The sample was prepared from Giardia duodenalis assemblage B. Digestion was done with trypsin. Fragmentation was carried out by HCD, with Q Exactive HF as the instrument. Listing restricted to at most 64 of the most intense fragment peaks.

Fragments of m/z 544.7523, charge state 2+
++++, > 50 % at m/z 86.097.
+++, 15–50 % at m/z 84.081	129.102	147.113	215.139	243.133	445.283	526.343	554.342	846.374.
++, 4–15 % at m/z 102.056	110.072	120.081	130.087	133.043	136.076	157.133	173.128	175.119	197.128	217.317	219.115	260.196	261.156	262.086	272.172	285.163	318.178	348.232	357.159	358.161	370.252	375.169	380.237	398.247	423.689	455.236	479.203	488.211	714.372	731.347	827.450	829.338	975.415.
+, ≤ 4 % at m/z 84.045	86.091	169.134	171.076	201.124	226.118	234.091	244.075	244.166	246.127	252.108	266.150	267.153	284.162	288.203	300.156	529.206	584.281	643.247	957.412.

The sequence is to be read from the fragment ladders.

The precursor at m/z 544.7523 with charge 2+ has a neutral mass of 1087.490 Da.

Beginning at water plus a proton (19.018), read the y ions from the C-terminus:
y1 147.113: +128.095 = K
y3 318.178: +171.065 = a mass that would fit G + N
y4 455.236: +137.058 = H
y5 584.281: +129.045 = E
y6 731.347: +147.066 = F
y7 846.374: +115.027 = D
y8 975.415: +129.041 = E
From: last y ion; to: whole peptide (MH+); difference: 113.08 = L/I

b series, N-terminal end first, starting from the mass of a proton (1.007):
b2 243.133: +242.126 = a mass that would fit E + L/I, or K + N
b3 358.161: +115.028 = D

Together the steps give LEDFEH<171.065>K, with each open stretch written as its mass. Leu and Ile weigh the same, so both are written L.

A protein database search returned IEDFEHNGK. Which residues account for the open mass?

NG accounts for the 171.065 gap (calc. 171.064).
Peptide mass: 1087.493 Da (calculated).

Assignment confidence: 98%
Assignments: 147.113 -> y1; 318.178 -> y3; 455.236 -> y4; 584.281 -> y5; 731.347 -> y6; 846.374 -> y7; 423.689 -> y7²⁺; 975.415 -> y8; 488.211 -> y8²⁺; 243.133 -> b2; 358.161 -> b3; 129.102 -> y1-H2O; 130.087 -> y1-NH3; 957.412 -> y8-H2O; 479.203 -> y8-H2O²⁺; 215.139 -> a2; 252.108 -> int(HN); 529.206 -> int(DFEH); 84.045 -> imm E-H2O; 84.081 -> imm K-NH3; 86.097 -> imm L/I; 102.056 -> imm E; 110.072 -> imm H; 120.081 -> imm F